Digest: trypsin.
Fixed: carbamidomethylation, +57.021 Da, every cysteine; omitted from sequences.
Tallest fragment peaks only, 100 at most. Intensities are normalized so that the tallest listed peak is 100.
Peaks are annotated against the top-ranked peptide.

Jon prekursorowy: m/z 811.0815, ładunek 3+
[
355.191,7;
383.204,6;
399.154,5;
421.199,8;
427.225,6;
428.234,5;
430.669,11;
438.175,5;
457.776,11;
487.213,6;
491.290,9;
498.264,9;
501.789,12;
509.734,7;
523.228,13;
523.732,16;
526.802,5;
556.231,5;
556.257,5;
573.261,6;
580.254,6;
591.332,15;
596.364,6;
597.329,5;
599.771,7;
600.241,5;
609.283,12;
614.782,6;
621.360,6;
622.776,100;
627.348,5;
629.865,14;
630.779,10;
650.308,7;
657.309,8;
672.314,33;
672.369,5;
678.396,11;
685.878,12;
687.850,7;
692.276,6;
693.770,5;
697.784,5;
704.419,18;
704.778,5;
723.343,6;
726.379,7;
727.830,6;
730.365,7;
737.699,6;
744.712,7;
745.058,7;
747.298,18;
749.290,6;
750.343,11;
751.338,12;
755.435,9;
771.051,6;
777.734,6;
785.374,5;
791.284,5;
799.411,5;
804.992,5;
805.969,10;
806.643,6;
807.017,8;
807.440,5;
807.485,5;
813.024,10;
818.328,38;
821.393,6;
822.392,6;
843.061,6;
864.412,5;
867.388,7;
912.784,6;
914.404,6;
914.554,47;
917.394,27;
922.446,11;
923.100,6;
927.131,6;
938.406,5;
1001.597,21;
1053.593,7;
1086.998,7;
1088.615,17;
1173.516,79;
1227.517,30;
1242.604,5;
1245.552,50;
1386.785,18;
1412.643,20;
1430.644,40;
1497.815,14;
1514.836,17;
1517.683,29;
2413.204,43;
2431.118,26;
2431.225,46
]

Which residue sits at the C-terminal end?
That is lysine (K).

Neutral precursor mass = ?
2430.223 Da, where the mass equals 3 times (m/z − 1.00728).

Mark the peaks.
y5 591.332, y6 +L 704.419, y8 +PL 914.554, y8(2+) 457.776, y9 +S 1001.597, y10 +S 1088.615, y12(2+) +AV 629.865, y13 +Q 1386.785, y14 +Q 1514.836, b5 487.213, b7 +ME 747.298, b8 +A 818.328, b9 +V 917.394, b10(2+) +Q 523.228, b11 +Q 1173.516, b12(2+) +A 622.776, b13(2+) +V 672.314, b14 +S 1430.644, b15 +S 1517.683, b17(2+) +PL 864.412, y12-NH3(2+) 621.360, y14-NH3 1497.815, b4-NH3 399.154, b6-H2O 600.241, b12-NH3 1227.517, b14-H2O 1412.643, b15-H2O(2+) 750.343, precursor 2431.225, internal AVQQ 427.225, b10(2+) 13C 523.732

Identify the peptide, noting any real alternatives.
1) GDDKAMEAVQQAVSSPLLETTIK [confident]